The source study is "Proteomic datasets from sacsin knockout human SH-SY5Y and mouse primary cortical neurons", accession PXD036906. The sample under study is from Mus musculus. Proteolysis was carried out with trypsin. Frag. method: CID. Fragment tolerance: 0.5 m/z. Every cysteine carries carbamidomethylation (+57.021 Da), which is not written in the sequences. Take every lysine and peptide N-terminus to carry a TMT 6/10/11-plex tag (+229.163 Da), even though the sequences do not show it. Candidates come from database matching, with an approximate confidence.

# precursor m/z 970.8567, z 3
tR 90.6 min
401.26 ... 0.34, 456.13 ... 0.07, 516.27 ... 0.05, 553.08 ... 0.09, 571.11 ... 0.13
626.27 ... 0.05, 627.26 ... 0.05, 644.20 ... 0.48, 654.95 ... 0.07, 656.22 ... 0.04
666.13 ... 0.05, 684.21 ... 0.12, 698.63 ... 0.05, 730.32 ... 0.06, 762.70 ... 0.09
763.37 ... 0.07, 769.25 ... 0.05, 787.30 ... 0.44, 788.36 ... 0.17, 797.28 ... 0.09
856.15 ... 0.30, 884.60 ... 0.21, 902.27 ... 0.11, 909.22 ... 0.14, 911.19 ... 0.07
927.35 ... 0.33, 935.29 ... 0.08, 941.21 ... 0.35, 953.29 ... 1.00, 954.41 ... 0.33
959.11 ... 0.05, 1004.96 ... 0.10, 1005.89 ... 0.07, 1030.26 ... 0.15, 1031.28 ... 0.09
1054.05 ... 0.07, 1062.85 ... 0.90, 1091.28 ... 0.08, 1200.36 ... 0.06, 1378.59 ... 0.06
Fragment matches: 730.32 = y4; 787.30 = y5; 902.27 = y6; 1030.26 = y8; 1200.36 = y10; 654.95 = b11++; 698.63 = b12++; 762.70 = b13++; 856.15 = b15++; 884.60 = b16++; 941.21 = b17++; 1004.96 = b19++; 1062.85 = b20++; 1091.28 = b21++; 769.25 = y5-H2O; 1378.59 = b12-NH3; 788.36 = y5 isotope; 1031.28 = y8 isotope
Putative IDs:
* GIREPVSVGALSEGEGLGADGPEQK: 0.90
Calculated mass: 2909.5500 Da
Bonds covered: 9 of 24
Protein match: SURP and G-patch domain-containing protein 2 (Sugp2, Q8CH09)
Taxon: Mus musculus
Order taken from the database: G1-L11, G14-E15, G18-A19, P22-K25